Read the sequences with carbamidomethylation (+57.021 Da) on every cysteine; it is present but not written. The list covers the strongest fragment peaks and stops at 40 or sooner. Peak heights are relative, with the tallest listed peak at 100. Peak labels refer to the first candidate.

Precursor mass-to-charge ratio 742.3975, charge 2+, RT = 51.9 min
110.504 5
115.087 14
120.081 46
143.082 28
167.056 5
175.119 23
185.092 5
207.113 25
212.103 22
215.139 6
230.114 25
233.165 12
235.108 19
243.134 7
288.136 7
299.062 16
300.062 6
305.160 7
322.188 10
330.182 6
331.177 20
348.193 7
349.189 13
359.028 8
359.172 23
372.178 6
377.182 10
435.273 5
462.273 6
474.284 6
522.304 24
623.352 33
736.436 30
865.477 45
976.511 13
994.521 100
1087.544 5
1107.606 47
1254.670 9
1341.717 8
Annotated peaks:
175.119  y1
322.188  y2
435.273  y3
522.304  y4
623.352  y5
736.436  y6
865.477  y7
994.521  y8
1107.606  y9
1254.670  y10
1341.717  y11
143.082  b2
230.114  b3
377.182  b4
305.160  y2-NH3
976.511  y8-H2O
212.103  b3-H2O
359.172  b4-H2O
115.087  a2
349.189  a4
207.113  int SF-CO
215.139  int LT
235.108  int SF
243.134  int IE
330.182  int SFI-H2O
348.193  int SFI
372.178  int IEE
120.081  Imm-F
Ranked matches:
1. AASFIEELTSIFR (prob. 0.99)
Modifications: none
Chemical formula: C68H106N16O21
Matched intensity: 86%
Bond coverage: 11 of 12
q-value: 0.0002

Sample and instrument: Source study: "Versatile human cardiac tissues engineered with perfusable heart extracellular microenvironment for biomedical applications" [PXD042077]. Sample: Sus scrofa domesticus. Digestion enzyme: trypsin. Spectra were acquired by HCD fragmentation; the instrument was Q Exactive HF.